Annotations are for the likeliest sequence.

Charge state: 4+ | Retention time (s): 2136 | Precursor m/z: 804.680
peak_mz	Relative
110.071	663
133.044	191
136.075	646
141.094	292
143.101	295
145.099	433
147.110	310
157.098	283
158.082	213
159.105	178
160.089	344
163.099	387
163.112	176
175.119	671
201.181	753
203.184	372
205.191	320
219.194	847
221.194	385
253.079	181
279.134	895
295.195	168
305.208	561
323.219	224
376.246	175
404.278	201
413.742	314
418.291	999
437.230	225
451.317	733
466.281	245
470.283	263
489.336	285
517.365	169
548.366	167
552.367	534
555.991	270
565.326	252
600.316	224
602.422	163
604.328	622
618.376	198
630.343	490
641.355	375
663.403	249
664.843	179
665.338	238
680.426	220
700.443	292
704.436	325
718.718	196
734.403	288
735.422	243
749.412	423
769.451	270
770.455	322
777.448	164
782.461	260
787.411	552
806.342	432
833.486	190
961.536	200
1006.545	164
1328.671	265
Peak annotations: 418.291 (b1); 451.317 (y1); 110.071 (immonium H); 136.075 (immonium Y); 552.367 (y2); 749.412 (b11^2+); 641.355 (b15^3+); 413.742 (b5^2+); 489.336 (b2); 470.283 (b6^2+); 565.326 (b13^3+); 663.403 (y3-NH3); 680.426 (y3); 961.536 (b15^2+); 618.376 (b3); 133.044 (immonium C(cam))
First choice: (itraq8)-LAEHALLHGNHPVVEYC(cam)YQQTK(itraq8) (99%)
Mods: an iTRAQ 8-plex tag on the N-terminus, carbamidomethylation on C17 and an iTRAQ 8-plex tag on K22
Formula: C130[13C]14H223N39[15N]2O40S
Calculated monoisotopic mass: 3214.6807 Da
Explained intensity: 30%
Protein's organism: Penaeus vannamei
Observed mass: 3214.691 Da
Stretches of unproven order: H4-A5, L7-H11, P12-V13, V14-E15, Y16-Q19

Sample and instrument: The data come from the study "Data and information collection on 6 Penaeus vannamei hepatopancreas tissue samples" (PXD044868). The sample analysed here came from Penaeus vannamei. The protease here was trypsin. Spectrometer: Q Exactive HF.